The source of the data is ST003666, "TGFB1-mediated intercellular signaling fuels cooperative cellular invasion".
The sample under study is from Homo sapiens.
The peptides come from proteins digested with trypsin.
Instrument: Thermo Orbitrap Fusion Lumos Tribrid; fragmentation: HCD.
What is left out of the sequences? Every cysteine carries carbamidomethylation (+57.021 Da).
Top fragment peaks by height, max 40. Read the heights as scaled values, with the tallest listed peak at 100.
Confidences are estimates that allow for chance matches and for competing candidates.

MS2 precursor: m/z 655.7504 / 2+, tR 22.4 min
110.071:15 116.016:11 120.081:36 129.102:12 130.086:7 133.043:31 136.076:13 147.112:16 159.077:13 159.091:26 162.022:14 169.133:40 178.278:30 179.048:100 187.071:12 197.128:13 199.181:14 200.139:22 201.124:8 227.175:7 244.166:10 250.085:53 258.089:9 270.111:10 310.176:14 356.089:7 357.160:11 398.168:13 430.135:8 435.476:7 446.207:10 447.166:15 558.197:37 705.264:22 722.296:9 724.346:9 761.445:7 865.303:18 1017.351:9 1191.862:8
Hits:
1. CPDGQFCPVAC - 99%
Elemental formula: C53H79N15O18S3 | Calculated monoisotopic mass: 1309.4890 Da | Matched intensity: 56% | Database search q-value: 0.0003 | Protein match: Progranulin (GRN, P28799) | Species: Homo sapiens | Order not shown by the fragments: C1-P2, D3-G4, P8-V9
Fragment assignments:
110.071 15 unassigned
116.016 11 unassigned
120.081 36 imm F
129.102 12 unassigned
130.086 7 unassigned
133.043 31 a1
136.076 13 unassigned
147.112 16 unassigned
159.077 13 unassigned
159.091 26 unassigned
162.022 14 unassigned
169.133 40 internal PV-CO
178.278 30 unassigned
179.048 100 y1
187.071 12 unassigned
197.128 13 internal PV
199.181 14 unassigned
200.139 22 unassigned
201.124 8 unassigned
227.175 7 unassigned
244.166 10 unassigned
250.085 53 y2
258.089 9 b2
270.111 10 internal PDG
310.176 14 unassigned
356.089 7 unassigned
357.160 11 internal CPV
398.168 13 internal PDGQ
430.135 8 b4
435.476 7 unassigned
446.207 10 y4
447.166 15 unassigned
558.197 37 b5
705.264 22 b6
722.296 9 unassigned
724.346 9 unassigned
761.445 7 unassigned
865.303 18 b7
1017.351 9 unassigned
1191.862 8 unassigned